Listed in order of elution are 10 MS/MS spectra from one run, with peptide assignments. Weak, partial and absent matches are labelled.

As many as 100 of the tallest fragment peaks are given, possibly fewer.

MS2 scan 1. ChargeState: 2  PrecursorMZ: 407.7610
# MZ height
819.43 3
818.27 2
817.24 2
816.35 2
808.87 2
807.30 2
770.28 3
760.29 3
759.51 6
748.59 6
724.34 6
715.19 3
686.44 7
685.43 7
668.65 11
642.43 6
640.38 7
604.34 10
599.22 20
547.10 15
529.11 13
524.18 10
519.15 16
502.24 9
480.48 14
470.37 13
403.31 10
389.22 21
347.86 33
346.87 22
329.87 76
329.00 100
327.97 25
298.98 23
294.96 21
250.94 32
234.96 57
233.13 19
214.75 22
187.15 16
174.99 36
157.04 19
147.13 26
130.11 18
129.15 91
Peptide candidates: {"KSPLKNK": "likely, 75%"}
Identified fragments:
147.13  y(1)+
389.22  y(3)+
502.24  y(4)+
599.22  y(5)+
129.15  y(1)-H2O+
640.38  a(6)+

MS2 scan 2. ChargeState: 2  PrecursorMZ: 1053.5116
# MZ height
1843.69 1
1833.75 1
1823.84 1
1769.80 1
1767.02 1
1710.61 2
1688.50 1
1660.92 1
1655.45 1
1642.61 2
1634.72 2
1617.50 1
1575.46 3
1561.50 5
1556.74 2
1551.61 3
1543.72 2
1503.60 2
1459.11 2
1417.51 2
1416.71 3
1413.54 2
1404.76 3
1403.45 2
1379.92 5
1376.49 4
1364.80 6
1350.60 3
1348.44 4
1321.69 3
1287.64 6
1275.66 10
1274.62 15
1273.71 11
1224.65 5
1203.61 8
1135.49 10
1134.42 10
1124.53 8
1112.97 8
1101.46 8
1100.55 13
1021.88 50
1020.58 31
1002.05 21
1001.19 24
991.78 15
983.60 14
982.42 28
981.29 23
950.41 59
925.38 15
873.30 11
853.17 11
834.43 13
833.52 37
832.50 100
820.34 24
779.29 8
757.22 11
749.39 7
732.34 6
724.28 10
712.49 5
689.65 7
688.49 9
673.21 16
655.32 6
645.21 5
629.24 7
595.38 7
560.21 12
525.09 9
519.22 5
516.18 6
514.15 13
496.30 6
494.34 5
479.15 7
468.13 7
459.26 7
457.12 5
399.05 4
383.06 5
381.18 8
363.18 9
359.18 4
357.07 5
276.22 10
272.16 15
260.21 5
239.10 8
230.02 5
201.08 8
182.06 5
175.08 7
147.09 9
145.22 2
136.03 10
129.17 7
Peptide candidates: no peptide assigned

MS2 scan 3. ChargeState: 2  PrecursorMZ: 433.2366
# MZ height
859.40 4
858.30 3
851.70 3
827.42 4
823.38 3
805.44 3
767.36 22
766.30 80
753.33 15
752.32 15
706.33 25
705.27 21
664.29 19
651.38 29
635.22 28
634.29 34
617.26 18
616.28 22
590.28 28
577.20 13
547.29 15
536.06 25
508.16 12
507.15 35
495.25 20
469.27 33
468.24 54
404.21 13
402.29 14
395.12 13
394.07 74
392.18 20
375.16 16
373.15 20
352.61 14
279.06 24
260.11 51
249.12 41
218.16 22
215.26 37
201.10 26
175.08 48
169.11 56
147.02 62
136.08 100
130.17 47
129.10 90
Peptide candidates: {"VDDYIIK": "very likely, 95%"}
Identified fragments:
147.02  y(1)+
260.11  y(2)+
373.15  y(3)+
536.06  y(4)+
651.38  y(5)+
766.30  y(6)+
215.26  b(2)+
129.10  y(1)-H2O+
136.08  immonium Y
767.36  y(6)+ M+1

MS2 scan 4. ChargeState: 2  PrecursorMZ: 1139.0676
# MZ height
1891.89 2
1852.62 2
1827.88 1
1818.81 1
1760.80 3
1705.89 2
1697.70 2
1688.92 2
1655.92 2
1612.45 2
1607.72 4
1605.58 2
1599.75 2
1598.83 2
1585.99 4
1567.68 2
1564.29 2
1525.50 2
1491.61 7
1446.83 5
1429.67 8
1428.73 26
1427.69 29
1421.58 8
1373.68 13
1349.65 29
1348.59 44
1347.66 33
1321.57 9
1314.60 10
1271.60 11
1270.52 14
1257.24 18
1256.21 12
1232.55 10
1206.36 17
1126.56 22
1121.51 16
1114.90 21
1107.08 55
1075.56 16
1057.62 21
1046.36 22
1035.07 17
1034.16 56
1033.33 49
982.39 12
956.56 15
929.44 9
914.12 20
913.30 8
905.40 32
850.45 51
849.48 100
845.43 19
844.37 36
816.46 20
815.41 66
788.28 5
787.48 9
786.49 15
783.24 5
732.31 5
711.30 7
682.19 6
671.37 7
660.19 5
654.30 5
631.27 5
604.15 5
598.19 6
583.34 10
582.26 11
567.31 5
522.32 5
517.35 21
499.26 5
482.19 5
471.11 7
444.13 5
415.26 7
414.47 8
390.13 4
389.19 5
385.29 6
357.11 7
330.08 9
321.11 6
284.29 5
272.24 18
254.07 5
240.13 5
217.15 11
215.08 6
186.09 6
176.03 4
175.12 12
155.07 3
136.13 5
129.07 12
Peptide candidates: {"GKEKEVDGLLTSDPM[Oxidation]GSPVSSK": "near certain, 98%"}
Identified fragments:
321.11  y(3)+
517.35  y(5)+
604.15  y(6)+
905.40  y(9)+
1107.08  y(11)+
1321.57  y(13)+
1491.61  y(15)+
982.39  y(19)++
1046.36  y(20)++
186.09  b(2)+
671.37  b(6)+
786.49  b(7)+
956.56  b(9)+
1257.24  b(12)+
1760.80  b(17)+
929.44  b(18)++
844.37  y(17)-H2O++
654.30  b(6)-NH3+
787.48  b(7)+ M+1

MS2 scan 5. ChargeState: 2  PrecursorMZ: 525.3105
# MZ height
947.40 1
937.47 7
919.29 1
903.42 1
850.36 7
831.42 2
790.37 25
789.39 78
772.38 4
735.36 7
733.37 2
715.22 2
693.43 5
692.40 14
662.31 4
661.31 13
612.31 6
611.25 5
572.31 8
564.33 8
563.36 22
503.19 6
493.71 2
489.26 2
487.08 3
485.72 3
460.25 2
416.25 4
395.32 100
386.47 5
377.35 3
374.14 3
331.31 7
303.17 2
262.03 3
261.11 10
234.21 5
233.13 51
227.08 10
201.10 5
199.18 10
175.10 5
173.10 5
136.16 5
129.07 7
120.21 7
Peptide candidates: {"FIPEFIRK": "very likely, 95%"}
Identified fragments:
303.17  y(2)+
416.25  y(3)+
563.36  y(4)+
692.40  y(5)+
789.39  y(6)+
395.32  y(6)++
261.11  b(2)+
487.08  b(4)+
903.42  b(7)+
129.07  y(1)-H2O+
772.38  y(6)-NH3+
233.13  a(2)+
564.33  y(4)+ M+1
693.43  y(5)+ M+1
790.37  y(6)+ M+1

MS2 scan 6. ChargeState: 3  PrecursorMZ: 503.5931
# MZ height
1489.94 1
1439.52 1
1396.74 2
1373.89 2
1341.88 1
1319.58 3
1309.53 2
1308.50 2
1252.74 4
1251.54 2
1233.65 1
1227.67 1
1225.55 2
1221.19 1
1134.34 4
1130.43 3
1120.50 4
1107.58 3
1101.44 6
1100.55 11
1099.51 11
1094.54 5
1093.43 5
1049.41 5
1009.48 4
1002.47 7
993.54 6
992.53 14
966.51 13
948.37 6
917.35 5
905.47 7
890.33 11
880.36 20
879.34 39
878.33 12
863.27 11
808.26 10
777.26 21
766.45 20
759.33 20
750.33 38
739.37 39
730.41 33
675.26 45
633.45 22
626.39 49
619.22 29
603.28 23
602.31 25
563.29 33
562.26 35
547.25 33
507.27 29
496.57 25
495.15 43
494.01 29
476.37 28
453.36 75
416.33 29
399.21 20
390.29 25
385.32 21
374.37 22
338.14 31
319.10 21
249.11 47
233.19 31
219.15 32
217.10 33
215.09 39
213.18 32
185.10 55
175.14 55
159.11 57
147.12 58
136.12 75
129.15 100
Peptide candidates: unassigned

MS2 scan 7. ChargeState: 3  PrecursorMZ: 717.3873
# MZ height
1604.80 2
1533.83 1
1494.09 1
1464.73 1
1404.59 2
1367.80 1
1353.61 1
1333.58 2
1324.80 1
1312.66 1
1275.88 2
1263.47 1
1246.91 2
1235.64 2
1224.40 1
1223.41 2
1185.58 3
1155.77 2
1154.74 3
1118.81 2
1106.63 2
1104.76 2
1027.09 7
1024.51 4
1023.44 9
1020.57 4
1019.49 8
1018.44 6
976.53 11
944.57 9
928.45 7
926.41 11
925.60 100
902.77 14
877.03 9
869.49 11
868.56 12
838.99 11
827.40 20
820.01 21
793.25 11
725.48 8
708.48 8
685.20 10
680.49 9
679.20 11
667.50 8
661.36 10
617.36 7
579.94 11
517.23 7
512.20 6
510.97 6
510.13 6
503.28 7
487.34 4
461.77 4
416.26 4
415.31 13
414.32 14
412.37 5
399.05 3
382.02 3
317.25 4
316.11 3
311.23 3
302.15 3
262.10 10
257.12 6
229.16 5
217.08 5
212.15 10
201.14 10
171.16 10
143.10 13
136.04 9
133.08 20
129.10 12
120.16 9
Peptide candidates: unidentified

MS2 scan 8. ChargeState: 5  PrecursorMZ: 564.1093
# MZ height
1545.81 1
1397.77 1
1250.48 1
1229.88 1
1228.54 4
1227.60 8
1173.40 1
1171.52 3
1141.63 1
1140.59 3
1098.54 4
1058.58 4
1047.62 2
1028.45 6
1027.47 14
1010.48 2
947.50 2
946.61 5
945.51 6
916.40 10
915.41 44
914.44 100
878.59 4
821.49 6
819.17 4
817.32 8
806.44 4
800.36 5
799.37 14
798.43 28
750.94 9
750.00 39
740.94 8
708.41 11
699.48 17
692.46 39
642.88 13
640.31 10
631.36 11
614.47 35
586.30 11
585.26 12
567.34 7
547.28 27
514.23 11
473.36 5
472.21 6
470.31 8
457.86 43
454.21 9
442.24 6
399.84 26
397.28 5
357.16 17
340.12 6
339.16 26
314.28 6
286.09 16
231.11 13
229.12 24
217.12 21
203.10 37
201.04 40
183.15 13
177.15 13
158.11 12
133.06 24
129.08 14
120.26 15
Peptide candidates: {"MVMLFTNSHTIRDVILFPAMRPVK": "very likely, 90%"}
Identified fragments:
798.43  y(7)+
399.84  y(7)++
945.51  y(8)+
878.59  y(15)++
1047.62  y(18)++
1098.54  y(19)++
231.11  b(2)+
129.08  y(1)-H2O+
229.12  y(2)-NH3+
203.10  a(2)+
120.26  immonium F
799.37  y(7)+ M+1

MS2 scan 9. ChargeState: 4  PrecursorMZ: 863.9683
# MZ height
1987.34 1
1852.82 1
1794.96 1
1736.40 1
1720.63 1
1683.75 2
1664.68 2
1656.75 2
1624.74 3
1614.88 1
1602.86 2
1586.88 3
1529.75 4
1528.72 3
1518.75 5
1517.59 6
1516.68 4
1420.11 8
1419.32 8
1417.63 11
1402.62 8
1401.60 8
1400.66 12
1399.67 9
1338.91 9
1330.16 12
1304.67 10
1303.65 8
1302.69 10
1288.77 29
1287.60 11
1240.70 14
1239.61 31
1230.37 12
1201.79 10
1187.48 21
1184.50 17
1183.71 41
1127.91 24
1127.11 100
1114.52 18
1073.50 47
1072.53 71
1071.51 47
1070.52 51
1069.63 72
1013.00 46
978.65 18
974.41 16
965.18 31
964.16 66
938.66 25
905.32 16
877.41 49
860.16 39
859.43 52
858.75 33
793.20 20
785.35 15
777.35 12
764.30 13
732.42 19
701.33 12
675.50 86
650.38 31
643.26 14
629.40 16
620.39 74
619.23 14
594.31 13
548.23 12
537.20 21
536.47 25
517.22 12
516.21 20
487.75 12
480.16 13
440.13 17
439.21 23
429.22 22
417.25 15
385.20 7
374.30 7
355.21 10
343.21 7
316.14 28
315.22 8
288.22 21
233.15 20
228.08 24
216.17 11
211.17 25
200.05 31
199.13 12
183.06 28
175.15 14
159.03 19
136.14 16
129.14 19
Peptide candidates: none found

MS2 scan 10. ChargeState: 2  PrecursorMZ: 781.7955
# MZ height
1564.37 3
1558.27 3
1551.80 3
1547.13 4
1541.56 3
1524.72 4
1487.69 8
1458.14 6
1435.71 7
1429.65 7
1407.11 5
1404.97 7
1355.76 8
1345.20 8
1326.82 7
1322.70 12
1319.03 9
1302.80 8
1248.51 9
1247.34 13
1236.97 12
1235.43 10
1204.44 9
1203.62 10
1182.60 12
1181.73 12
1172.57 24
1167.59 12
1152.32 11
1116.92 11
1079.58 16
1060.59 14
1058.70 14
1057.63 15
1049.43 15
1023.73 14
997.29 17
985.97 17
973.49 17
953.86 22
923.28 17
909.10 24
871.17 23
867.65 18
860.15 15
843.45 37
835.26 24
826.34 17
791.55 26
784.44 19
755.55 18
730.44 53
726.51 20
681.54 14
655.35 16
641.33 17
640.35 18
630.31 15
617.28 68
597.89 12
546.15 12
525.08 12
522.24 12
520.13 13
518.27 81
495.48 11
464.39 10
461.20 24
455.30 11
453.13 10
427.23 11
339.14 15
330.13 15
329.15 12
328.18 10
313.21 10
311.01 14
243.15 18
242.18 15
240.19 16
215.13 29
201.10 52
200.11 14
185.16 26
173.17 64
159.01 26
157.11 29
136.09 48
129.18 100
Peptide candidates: unknown

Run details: Proteins were proteolysed with trypsin. The peptide ions were fragmented by HCD; the mass spectrometer was Orbitrap Fusion. Fragment m/z values are accurate only to about 0.5.